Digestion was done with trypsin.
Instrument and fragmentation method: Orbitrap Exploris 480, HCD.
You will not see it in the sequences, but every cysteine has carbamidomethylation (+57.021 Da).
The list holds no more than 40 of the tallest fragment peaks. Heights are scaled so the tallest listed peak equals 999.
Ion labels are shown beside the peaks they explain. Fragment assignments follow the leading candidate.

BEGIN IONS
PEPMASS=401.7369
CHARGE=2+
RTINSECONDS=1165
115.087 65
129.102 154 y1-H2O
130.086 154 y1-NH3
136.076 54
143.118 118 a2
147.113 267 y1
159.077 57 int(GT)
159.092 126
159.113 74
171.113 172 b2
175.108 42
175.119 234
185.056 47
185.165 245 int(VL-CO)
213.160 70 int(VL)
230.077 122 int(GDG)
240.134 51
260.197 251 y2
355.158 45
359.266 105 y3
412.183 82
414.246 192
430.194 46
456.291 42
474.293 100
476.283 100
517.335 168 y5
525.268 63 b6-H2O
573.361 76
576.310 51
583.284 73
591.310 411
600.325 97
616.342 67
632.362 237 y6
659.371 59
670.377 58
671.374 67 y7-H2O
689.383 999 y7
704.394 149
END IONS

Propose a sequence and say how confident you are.
* LGDGTVLK, probability 99%

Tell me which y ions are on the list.
y1, y2, y3, y5, y6 and y7.

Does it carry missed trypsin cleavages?
None.

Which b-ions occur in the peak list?
b2.

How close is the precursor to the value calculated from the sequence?
By calculation the m/z is 401.7371, which means an error of -0.5 ppm.